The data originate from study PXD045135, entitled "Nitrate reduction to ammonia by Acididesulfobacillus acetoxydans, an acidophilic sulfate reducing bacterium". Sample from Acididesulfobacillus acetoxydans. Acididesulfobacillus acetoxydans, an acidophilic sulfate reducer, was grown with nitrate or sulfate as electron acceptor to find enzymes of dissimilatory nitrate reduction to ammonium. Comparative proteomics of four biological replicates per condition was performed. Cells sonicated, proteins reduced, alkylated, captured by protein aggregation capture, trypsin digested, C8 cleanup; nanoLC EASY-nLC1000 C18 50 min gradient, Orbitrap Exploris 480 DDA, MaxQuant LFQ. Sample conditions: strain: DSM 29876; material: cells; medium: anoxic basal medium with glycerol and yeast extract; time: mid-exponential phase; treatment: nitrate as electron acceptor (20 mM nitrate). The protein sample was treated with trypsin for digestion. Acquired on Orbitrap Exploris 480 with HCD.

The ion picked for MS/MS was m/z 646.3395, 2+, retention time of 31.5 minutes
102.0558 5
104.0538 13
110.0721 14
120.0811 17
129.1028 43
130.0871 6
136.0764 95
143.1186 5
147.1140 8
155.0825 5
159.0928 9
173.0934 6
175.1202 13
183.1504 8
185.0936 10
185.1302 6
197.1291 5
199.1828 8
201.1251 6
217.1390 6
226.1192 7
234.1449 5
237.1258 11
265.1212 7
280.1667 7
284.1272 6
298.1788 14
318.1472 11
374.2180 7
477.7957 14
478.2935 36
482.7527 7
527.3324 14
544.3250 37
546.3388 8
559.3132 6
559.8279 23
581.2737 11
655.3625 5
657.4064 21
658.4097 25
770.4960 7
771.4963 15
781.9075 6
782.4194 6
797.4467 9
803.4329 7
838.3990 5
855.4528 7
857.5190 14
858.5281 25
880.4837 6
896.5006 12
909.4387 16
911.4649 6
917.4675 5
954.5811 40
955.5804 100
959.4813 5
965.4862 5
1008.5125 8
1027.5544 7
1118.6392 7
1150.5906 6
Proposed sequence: TYFYTEAGIVK (90%)
Chemical formula: C62H90N12O18
Calculated monoisotopic mass: 1290.6496 Da
Precursor mass error: +11.5 ppm
Explained intensity: 23%
Bonds covered: 3 of 10
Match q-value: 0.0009
Protein match: ABC transporter (DEACI_2836, A0A8S0VXQ4)
Position in protein: 13-23
Protein's organism: Acididesulfobacillus acetoxydans
Precursor neutral mass: 1290.664 Da
Residues whose order the peaks leave open: T1-Y2, Y4-V10
Assigned peaks:
imm. Y: 136.0764
y1-H2O: 129.1028
imm. F: 120.0811
a2: 237.1258
y1: 147.1140
b2: 265.1212
y9: 1027.5544
y1-NH3: 130.0871
y8: 880.4837
imm. E: 102.0558